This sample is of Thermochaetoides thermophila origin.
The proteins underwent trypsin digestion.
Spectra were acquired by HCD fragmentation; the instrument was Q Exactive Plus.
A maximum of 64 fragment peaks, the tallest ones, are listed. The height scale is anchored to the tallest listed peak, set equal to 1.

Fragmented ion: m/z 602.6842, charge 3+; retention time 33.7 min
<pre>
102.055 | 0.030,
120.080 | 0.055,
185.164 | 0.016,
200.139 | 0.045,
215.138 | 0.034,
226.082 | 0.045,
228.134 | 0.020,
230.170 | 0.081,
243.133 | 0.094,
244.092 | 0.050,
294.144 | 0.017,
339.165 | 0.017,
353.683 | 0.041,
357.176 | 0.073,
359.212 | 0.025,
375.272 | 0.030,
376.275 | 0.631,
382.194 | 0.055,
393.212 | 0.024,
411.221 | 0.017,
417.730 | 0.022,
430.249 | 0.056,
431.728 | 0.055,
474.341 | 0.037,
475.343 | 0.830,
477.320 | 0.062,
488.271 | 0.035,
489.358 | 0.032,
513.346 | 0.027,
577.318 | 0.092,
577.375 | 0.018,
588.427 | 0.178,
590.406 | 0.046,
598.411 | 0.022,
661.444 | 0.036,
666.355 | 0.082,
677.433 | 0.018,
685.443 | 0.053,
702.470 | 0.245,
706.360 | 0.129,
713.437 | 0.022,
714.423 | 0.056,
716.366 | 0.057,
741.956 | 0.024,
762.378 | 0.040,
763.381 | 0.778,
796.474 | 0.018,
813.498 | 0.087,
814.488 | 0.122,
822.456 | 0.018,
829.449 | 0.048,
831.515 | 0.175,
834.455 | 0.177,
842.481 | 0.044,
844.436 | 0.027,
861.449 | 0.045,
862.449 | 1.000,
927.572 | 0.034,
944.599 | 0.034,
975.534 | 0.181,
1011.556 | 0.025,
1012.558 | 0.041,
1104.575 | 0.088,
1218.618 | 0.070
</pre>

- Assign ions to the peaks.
  y1 +K[TMT6plex] 376.28; y2 +V 475.34; y3 +L 588.43; y4 +N 702.47; y5 +E 831.52; y6 +I 944.60; b1 +[TMT6plex]-E 359.21; b2 +A 430.25; b3 +F 577.32; b4 +E 706.36; b5 +G 763.38; b6 +V 862.45; b7 +I 975.53; b8 +E 1104.58; b9 +N 1218.62; y4-NH3 685.44; y5-H2O 813.50; y5-NH3 814.49; y6-NH3 927.57; b6-H2O 844.44; a6 834.46; internal NL-CO 200.14; internal IE-CO 215.14; internal EN-H2O 226.08; internal NL 228.13; internal IE 243.13; internal EN 244.09; internal IEN-H2O 339.17; internal IEN 357.18; imm. E 102.06; imm. F 120.08; cleaved tag 230.17

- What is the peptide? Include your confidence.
  [TMT6plex]-EAFEGVIENLVK[TMT6plex] (confidence 99%)

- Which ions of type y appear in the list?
  y1, y2, y3, y4, y5 and y6.

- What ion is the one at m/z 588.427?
  At m/z 588.427: y3, corresponding to the last 3 residues (LVK), charge 1+.

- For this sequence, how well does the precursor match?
  The m/z calculates to 602.6853, so the error is -1.8 ppm.

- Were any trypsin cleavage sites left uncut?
  No, none.